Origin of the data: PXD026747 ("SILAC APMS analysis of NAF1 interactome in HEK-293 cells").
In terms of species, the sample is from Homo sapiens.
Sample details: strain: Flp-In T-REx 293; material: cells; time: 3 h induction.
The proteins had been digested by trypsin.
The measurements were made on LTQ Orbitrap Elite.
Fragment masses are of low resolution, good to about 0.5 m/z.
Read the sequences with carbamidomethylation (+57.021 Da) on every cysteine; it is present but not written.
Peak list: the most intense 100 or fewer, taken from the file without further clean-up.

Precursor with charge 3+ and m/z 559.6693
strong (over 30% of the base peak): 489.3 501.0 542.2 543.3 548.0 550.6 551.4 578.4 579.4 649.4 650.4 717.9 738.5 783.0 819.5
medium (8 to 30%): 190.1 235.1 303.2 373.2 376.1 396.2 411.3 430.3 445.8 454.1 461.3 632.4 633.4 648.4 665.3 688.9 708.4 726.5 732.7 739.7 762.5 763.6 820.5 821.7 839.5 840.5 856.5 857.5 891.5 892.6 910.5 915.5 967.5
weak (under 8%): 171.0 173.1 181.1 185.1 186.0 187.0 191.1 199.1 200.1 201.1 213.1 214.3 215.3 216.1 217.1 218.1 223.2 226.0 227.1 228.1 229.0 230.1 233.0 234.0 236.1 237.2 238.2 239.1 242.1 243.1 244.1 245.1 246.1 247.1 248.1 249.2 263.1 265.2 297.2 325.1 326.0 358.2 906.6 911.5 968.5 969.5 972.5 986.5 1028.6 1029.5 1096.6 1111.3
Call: LGK[+4.0251]PGLGGSSGLAGAWLK[+4.0251] - 0.99
PTMs: a SILAC label on K3 and a SILAC label on K18; Monoisotopic mass: 1675.9861 Da; Explained intensity: 33%; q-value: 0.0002; Protein match: Methylated-DNA--protein-cysteine methyltransferase (MGMT, P16455); Position in protein: 176-193
Assigned peaks: 303.2 = b3, 454.1 = y9^2+, 550.6 = b13^2+, 578.4 = y5, 579.4 = y5 isotope, 632.4 = y6-17, 633.4 = y6-17 isotope, 649.4 = y6, 650.4 = y6 isotope, 762.5 = y7, 819.5 = y8, 820.5 = y8 isotope, 906.6 = y9, 915.5 = b11, 1028.6 = b12, 1029.5 = b12 isotope